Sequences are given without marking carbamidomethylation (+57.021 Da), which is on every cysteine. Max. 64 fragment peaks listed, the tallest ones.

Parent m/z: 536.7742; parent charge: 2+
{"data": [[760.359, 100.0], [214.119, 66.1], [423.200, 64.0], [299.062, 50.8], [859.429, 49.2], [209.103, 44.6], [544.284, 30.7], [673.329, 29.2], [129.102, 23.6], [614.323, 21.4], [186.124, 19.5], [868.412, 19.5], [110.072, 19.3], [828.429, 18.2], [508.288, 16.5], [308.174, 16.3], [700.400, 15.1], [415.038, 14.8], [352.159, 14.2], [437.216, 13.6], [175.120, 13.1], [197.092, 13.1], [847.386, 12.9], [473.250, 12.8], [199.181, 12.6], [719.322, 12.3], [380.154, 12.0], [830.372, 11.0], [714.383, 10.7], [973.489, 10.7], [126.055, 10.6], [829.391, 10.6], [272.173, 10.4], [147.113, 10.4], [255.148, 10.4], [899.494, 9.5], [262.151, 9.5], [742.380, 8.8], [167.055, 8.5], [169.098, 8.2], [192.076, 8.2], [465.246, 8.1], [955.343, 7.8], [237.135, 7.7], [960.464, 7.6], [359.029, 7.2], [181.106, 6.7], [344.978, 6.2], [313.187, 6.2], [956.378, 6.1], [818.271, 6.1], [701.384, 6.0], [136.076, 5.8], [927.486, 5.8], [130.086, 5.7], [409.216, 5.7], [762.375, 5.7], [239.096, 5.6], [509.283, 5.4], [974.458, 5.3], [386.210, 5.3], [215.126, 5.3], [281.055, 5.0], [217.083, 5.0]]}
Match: VNVSEASNPR (confidence 99%)
Molecular formula: C43H73N15O17
Monoisotopic mass: 1071.5309 Da
Matched intensity: 37%
Cleavages seen: 9 of 9
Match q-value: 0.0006
Interpreted peaks:
760.36 y7
214.12 b2
859.43 y8
544.28 y5
673.33 y6
186.12 a2
175.12 y1
197.09 b2-NH3
473.25 y4
973.49 y9
272.17 y2
255.15 y2-NH3
313.19 b3
386.21 y3

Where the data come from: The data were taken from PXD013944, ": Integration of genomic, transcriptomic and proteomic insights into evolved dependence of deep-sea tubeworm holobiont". Sample details: organism: Paraescarpia echinospica with endosymbiont; material: trophosome; setting: deep-sea cold seep. The enzyme used for digestion was trypsin. The spectra were recorded on LTQ Orbitrap.